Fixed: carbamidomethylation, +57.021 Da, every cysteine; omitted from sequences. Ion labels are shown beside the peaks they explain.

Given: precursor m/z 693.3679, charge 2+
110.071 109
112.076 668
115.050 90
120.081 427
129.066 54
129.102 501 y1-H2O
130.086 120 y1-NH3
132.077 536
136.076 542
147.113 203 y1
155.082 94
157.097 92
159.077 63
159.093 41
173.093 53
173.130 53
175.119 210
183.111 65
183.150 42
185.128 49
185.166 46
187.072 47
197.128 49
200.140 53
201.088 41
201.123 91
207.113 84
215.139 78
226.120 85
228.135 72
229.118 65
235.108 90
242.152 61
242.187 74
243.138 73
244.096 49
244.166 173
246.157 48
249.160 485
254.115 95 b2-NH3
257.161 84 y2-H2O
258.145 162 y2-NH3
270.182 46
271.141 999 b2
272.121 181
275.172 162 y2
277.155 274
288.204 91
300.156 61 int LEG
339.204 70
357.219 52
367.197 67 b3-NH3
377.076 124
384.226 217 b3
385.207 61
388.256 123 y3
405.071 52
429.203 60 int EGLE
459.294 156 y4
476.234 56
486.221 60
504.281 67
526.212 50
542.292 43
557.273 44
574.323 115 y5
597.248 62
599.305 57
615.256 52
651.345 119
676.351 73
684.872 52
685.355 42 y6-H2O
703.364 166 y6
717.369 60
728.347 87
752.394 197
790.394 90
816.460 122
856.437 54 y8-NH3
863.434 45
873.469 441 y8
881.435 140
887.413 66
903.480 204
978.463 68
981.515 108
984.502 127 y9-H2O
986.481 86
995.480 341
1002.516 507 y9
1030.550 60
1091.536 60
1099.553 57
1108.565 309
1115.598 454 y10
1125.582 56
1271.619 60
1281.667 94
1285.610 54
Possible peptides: {"NK(+27.99)LEGLEDALQK": "probable, 85%", "other": "outside chance, 15%"}
PTMs: formylation on K2
Calculated monoisotopic mass: 1384.7198 Da
Precursor error: +1.0 ppm
Bonds covered: 9 of 11
Precursor neutral mass: 1384.721 Da
Order not fixed by the main ion series: N1-K2, G5-L6

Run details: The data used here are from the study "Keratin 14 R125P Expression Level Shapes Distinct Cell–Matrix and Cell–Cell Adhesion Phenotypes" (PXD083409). Taxon: Homo sapiens. The sample: material: integrin adhesion complexes from keratinocytes; time: 72 h culture; extract: DTBP-crosslinked integrin adhesion complex isolation, in-gel trypsin digestion. Enzyme: trypsin. MS instrument: Q Exactive HF.